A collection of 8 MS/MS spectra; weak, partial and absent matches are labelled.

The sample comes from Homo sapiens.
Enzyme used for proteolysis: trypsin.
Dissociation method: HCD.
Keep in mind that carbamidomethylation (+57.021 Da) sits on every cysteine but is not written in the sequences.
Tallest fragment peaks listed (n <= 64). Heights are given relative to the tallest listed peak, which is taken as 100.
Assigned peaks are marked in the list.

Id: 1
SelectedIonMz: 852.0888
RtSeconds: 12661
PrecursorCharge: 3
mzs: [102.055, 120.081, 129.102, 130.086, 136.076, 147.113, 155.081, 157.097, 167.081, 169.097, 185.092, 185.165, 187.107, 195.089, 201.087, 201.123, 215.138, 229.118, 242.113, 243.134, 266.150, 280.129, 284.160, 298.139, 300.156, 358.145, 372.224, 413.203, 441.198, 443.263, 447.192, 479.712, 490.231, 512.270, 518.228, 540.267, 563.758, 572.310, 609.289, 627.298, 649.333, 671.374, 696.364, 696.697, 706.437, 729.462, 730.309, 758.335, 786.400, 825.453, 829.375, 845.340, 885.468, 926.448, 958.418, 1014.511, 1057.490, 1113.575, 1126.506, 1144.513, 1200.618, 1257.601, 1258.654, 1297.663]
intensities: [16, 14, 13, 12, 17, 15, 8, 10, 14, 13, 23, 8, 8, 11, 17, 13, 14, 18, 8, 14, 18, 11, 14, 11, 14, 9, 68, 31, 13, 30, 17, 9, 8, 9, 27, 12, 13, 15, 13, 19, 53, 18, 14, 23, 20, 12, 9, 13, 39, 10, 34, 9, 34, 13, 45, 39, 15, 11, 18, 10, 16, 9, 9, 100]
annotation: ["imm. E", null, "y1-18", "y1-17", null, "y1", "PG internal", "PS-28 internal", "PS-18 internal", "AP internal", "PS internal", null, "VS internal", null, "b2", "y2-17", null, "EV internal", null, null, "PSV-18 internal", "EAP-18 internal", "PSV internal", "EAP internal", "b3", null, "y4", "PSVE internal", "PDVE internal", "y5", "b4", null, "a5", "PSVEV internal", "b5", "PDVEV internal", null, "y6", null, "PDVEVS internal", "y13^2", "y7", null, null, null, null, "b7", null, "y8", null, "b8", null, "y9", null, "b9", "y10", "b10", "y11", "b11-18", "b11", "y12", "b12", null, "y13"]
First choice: AEVM[Oxidation]APDVEVSLPSVEVDVEAPGAK, 90%
Formula: C110H180N26O41S
Mass error: -2.9 ppm
Protein: Protein AHNAK2 (AHNAK2, Q8IVF2)
Position in protein: 1775-1799

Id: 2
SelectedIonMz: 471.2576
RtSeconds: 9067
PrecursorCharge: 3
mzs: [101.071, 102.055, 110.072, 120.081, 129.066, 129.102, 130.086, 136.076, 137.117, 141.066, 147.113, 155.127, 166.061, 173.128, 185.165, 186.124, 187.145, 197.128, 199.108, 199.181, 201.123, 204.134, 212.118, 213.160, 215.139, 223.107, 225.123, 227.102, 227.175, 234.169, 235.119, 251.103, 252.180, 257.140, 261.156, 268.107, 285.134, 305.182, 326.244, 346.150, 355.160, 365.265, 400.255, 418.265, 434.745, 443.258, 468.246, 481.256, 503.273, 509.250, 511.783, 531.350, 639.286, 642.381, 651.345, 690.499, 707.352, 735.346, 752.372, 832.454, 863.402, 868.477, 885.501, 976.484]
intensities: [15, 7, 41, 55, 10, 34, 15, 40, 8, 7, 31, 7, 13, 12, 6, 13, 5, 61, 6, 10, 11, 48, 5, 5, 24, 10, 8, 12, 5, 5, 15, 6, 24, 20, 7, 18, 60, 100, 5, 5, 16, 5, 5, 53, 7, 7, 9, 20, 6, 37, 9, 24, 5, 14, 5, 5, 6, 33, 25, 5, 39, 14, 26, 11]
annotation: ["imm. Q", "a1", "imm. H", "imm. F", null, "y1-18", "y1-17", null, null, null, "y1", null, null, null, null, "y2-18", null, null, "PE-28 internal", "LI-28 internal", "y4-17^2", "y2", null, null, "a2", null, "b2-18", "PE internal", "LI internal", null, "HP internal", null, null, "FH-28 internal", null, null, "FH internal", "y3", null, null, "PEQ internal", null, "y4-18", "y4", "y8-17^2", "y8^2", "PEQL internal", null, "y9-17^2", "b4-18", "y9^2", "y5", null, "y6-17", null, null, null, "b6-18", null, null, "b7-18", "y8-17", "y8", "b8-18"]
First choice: Q[Deamidated]LFHPEQLITGK, 85% or Q[Deamidated]IFHPEQLITGK, 10%
Formula: C65H102N16O19
Mass error: +0.2 ppm

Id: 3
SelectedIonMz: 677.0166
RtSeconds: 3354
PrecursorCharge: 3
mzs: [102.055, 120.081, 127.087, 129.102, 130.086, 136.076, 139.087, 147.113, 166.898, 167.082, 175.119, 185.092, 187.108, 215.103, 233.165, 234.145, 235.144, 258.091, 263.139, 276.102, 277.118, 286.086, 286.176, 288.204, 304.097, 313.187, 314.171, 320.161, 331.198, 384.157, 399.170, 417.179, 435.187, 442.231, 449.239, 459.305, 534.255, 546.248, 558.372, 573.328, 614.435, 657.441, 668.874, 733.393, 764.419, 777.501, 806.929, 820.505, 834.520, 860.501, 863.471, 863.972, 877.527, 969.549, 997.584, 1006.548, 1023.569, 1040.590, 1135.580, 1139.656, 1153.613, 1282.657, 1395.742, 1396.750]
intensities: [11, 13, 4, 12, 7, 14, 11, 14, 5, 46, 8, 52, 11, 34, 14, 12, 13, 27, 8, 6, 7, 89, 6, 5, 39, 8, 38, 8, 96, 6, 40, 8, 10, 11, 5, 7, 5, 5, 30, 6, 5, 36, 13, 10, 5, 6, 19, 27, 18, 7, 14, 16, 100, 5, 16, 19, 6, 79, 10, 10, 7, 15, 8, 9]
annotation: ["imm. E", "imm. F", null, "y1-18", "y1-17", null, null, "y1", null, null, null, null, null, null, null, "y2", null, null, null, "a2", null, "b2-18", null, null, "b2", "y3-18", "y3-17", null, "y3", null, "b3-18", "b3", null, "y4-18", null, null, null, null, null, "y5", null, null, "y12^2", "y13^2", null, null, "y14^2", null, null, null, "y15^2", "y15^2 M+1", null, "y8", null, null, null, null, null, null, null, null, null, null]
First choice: [Carbamyl]-EMLFEGGPRPWILEPSK, 99%
Formula: C93H141N23O26S
Mass error: +6.9 ppm
Protein: Nuclear pore membrane glycoprotein 210 (NUP210, Q8TEM1)
Position in protein: 661-677

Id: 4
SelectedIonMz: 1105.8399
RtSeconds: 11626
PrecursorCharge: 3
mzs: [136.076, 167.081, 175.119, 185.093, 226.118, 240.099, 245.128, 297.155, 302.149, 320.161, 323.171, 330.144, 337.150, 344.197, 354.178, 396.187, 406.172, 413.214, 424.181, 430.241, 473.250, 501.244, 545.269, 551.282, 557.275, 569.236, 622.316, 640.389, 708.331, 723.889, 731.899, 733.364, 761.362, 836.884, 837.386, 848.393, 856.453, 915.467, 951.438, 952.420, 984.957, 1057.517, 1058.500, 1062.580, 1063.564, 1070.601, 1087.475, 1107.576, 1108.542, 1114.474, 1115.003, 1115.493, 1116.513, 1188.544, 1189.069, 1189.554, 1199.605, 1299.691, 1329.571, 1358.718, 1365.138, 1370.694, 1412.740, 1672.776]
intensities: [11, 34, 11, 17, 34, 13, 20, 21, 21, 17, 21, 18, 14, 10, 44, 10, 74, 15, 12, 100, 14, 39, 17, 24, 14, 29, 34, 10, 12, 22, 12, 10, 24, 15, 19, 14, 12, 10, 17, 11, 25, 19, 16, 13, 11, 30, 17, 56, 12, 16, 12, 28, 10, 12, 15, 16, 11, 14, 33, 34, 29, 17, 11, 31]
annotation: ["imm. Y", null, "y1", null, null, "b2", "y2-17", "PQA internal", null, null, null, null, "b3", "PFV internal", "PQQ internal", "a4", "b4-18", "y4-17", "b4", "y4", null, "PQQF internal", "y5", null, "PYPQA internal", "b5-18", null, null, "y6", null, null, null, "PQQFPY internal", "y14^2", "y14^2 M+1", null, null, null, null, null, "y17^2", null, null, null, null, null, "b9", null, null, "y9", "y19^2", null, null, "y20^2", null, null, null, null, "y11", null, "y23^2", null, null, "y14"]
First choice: [Gln->pyro-Glu]-QQPSYPQQFPYPQAPFVSQYENYDPASR, 99%
Formula: C153H207N37O47
Mass error: +1.0 ppm
Protein: Lysyl oxidase homolog 1 (LOXL1, Q08397)
Position in protein: 169-196

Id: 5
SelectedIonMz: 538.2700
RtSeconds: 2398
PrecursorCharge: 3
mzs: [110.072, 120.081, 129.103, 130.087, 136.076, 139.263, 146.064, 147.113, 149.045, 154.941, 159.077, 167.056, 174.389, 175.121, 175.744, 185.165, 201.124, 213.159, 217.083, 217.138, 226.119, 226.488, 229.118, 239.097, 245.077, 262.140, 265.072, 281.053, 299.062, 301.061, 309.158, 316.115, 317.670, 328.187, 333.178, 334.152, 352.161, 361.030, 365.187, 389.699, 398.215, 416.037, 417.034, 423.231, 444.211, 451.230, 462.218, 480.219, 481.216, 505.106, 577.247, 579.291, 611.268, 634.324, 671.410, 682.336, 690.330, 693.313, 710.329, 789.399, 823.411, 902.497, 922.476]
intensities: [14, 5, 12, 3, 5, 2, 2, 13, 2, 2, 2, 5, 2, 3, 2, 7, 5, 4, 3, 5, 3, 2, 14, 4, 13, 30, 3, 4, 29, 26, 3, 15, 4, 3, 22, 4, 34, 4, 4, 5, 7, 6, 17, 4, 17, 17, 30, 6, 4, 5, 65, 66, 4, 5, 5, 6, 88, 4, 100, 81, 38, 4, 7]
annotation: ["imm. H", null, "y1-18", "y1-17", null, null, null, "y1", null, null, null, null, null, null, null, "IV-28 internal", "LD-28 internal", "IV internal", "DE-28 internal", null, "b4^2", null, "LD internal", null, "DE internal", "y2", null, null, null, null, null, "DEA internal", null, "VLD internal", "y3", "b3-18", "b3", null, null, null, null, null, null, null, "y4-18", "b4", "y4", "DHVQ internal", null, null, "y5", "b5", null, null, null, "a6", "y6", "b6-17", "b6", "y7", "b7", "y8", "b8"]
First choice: VDHVQMIVLDEADK via the M+1 peak, 90%
Formula: C69H114N18O24S
Protein: Probable ATP-dependent RNA helicase DDX6 (DDX6, P26196)
Position in protein: 237-250

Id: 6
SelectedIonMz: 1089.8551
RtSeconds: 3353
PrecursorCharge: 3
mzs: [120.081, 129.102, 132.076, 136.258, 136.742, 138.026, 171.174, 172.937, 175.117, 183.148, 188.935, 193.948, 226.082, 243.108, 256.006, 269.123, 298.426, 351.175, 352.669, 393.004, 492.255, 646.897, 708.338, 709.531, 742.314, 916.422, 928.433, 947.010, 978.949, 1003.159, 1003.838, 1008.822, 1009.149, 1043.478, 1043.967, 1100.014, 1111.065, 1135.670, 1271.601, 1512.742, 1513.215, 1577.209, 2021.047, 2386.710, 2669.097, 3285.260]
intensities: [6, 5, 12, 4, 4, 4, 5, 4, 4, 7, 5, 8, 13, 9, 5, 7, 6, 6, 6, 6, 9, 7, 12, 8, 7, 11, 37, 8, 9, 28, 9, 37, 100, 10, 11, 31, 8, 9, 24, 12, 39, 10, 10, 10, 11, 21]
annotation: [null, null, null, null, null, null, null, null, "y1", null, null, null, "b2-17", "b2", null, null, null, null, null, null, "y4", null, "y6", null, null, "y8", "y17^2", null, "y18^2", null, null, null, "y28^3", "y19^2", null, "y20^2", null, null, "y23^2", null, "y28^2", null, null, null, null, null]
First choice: NQPGN[Deamidated]TLTEILETPATAQQEVDHATDMVSR, 55% or NQPGNTLTEILETPATAQQEVDHATDMVSR via the M+1 peak, 30%
Protein: Ras GTPase-activating-like protein IQGAP2 (IQGAP2, Q13576)
Position in protein: 1313-1342

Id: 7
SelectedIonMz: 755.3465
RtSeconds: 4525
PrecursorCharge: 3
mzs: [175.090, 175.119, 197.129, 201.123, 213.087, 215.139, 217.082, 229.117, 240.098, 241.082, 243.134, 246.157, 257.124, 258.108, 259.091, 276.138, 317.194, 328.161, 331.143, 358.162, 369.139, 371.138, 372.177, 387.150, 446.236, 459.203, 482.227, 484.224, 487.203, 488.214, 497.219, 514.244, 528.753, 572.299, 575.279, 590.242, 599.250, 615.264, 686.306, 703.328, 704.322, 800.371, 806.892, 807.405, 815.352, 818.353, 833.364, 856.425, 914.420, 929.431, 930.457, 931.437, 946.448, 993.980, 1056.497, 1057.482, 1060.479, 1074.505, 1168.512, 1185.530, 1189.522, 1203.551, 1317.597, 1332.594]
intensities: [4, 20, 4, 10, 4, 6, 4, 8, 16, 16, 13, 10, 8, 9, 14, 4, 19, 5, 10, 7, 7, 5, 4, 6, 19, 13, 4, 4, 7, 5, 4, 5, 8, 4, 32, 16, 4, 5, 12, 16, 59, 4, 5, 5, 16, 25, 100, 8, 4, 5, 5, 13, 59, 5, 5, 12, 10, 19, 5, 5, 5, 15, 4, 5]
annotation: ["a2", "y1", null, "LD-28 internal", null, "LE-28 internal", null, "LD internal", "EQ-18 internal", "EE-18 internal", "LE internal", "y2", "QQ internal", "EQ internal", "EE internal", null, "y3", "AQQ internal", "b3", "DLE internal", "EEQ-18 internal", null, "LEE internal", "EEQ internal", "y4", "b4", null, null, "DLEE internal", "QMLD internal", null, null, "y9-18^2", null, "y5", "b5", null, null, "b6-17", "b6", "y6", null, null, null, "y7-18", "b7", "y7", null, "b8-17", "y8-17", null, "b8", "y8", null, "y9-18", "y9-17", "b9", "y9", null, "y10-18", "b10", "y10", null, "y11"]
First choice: MAQQMLDLEEQLEEEEAAR via the M+1 peak, 90%
Formula: C92H151N25O37S2
Protein: Myosin-11 (MYH11, P35749)
Position in protein: 948-966

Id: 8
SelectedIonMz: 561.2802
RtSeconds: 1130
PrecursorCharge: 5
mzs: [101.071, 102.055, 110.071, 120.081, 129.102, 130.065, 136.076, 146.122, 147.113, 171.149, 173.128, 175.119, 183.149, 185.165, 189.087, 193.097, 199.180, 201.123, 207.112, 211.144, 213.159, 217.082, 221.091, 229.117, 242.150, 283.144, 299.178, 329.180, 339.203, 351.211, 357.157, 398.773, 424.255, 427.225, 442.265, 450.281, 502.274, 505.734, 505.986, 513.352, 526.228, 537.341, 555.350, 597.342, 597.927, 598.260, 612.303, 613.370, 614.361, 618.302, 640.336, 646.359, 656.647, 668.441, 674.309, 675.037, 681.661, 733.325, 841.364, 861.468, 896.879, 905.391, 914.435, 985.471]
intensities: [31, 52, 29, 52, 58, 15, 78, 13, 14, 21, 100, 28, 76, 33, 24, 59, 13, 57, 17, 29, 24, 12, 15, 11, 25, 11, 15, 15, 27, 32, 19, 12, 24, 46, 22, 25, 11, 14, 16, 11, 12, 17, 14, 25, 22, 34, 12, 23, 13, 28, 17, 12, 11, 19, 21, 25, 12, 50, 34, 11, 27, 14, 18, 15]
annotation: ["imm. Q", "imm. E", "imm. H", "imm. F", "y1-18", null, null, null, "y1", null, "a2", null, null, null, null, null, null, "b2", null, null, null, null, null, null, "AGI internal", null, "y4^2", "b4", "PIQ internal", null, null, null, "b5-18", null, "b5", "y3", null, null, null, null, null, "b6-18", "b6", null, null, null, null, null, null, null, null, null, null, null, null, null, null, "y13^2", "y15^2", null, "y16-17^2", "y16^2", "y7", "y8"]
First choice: TVAGIIVEPIQSEGGDNHASDDFFRK, 90%
Formula: C122H188N34O42
Mass error: +0.9 ppm
Protein: 4-aminobutyrate aminotransferase, mitochondrial (ABAT, P80404)
Position in protein: 286-311